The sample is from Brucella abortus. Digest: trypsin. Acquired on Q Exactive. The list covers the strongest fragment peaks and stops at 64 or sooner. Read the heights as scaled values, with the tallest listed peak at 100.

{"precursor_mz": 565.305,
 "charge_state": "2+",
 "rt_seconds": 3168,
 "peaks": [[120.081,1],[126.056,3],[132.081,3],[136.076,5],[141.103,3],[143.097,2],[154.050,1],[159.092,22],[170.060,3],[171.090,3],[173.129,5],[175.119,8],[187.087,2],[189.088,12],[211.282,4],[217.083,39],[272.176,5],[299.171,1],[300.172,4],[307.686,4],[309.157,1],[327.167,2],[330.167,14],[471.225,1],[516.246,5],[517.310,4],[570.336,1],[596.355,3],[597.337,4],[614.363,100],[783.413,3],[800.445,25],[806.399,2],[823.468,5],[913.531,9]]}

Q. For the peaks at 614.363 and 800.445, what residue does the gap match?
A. A residue mass of 186.079, that of tryptophan (W), matches the observed gap of 186.082.

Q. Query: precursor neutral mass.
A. In daltons, 1128.595, from (m/z − 1.00728) × 2.

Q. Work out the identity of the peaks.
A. 175.119: y1, 517.310: y4, 614.363: y5, 307.686: y5^2, 800.445: y6, 913.531: y7, 217.083: b2, 330.167: b3, 516.246: b4, 596.355: y5-H2O, 597.337: y5-NH3, 299.171: y5-NH3^2, 783.413: y6-NH3, 189.088: a2, 272.176: internal LW-CO, 300.172: internal LW, 309.157: internal PTQ-H2O, 327.167: internal PTQ, 159.092: imm. W

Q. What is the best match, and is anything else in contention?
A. SELWPTQLR
Chance of being right: 99%

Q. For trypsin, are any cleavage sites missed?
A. Zero missed sites.

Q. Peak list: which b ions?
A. b2, b3 and b4.

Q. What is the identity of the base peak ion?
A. The peak at m/z 614.363 is y5: the last 5 residues (PTQLR), charge 1+.